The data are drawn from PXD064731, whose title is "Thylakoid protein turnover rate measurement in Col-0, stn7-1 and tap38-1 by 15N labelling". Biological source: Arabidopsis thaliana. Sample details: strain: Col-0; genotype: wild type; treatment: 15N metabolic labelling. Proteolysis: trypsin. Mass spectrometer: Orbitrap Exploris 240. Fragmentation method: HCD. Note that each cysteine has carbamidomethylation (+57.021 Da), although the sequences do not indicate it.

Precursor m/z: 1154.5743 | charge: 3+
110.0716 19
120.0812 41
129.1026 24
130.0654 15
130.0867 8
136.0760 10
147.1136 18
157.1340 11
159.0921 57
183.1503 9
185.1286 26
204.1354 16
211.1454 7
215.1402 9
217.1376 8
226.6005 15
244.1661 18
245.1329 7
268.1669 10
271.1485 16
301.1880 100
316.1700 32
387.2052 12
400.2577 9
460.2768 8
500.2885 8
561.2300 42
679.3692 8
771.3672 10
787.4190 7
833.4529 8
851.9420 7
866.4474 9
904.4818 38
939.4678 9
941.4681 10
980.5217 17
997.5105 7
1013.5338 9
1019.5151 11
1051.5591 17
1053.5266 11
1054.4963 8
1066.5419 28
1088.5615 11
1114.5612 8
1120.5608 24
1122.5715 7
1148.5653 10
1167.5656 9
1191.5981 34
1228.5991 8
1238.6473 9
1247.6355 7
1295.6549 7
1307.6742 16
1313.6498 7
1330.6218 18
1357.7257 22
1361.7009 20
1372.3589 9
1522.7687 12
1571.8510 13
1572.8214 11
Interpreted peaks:
| m/z | ion |
|---|---|
| 147.1136 | y1 +K |
| 460.2768 | y4 +AEL |
| 904.4818 | y8 |
| 1019.5151 | y9 +D |
| 1120.5608 | y10 +T |
| 1191.5981 | y11 +A |
| 1361.7009 | y13 +GL |
| 1571.8510 | y15 +PL |
| 1066.5419 | y21^2 |
| 1054.4963 | b11 |
| 1167.5656 | b12 +L |
| 1330.6218 | b13 +Y |
| 129.1026 | y1-18 |
| 130.0867 | y1-17 |
| 1148.5653 | precursor-18^3 |
| 268.1669 | int. GPL |
| 120.0812 | imm(F) |
| 136.0760 | imm(Y) |
Peptide candidates:
  GDGPLGEAEDLLYPGGSFDPLGLATDPEAFAELK (0.90)
Modifications: none; Formula: C156H233N35O54; Calculated mass: 3460.6562 Da; Mass error: +13.0 ppm; Matched intensity: 32%; Measured neutral mass: 3460.701 Da; Termini: one end was not made by the enzyme; Residues the ladder does not order: G1-L11, P14-D19, P20-L21, G22-L23, P27-F30, A31-L33